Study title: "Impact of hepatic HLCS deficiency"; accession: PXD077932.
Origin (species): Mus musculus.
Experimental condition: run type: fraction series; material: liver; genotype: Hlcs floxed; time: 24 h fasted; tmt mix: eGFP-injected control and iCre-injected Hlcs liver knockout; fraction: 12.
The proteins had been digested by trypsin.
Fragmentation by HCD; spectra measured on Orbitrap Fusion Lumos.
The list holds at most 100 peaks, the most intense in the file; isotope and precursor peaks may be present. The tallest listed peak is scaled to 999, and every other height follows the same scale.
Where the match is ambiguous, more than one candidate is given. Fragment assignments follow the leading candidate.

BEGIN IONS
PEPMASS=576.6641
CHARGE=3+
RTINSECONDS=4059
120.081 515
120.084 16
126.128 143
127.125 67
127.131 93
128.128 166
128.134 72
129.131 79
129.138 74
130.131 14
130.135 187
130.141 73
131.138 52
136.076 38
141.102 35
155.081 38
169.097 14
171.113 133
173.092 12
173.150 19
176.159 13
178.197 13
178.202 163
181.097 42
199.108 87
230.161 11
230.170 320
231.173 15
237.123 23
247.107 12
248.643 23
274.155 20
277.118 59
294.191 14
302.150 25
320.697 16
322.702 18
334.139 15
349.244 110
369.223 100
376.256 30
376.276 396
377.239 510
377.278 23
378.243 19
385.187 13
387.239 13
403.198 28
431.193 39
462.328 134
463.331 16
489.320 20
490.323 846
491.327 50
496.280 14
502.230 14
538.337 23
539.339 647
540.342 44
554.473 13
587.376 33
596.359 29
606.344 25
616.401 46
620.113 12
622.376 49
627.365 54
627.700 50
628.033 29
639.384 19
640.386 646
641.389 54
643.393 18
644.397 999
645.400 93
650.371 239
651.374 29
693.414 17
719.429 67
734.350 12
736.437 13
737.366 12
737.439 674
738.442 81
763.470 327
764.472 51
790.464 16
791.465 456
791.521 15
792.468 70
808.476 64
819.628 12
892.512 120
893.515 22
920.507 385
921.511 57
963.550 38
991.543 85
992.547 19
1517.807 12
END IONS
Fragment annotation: 376.276 y1, 539.339 y2, 640.386 y3, 320.697 y3++, 737.439 y4, 369.223 y4++, 808.476 y5, 377.239 b1, 490.323 b2, 587.376 b3, 644.397 b4, 791.465 b5, 920.507 b6, 991.543 b7, 622.376 y3-H2O, 719.429 y4-H2O, 790.464 y5-H2O, 349.244 a1, 462.328 a2, 616.401 a4, 763.470 a5, 892.512 a6, 963.550 a7, 141.102 int(AP-CO), 155.081 int(PG), 169.097 int(AP), 171.113 int(PT-CO), 181.097 int(PT-H2O), 199.108 int(PT), 277.118 int(FE), 302.150 int(PGF), 334.139 int(GFE), 431.193 int(PGFE), 502.230 int(PGFEA), 120.081 imm(F), 136.076 imm(Y), 230.170 cleaved tag, 126.128 reporter ion, 127.125 reporter ion, 127.131 reporter ion, 128.128 reporter ion, 128.134 reporter ion, 129.131 reporter ion, 129.138 reporter ion, 130.131 reporter ion, 130.135 reporter ion, 130.141 reporter ion, 131.138 reporter ion, 231.173 cleaved tag iso1, 377.278 y1 iso1, 378.243 b1 iso1, 463.331 a2 iso1, 491.327 b2 iso1, 540.342 y2 iso1, 641.389 y3 iso1, 645.400 b4 iso1, 738.442 y4 iso1, 764.472 a5 iso1, 792.468 b5 iso1, 893.515 a6 iso1, 921.511 b6 iso1, 992.547 b7 iso1
Assignment: (+229.16)-FLPGFEAPTYK(+229.16)
Match probability: 0.99
PTMs: a TMT 6/10/11-plex tag on the N-terminus and a TMT 6/10/11-plex tag on K11
Chemical formula: C79[13C]8H128N14[15N]2O20
Monoisotopic mass: 1726.9700 Da
Precursor error: +0.3 ppm
Protein: 4-hydroxyphenylpyruvate dioxygenase (Hpd, P49429)
Location: 156-166
Species: Mus musculus
Measured neutral mass: 1726.970 Da
Residues the ladder does not order: none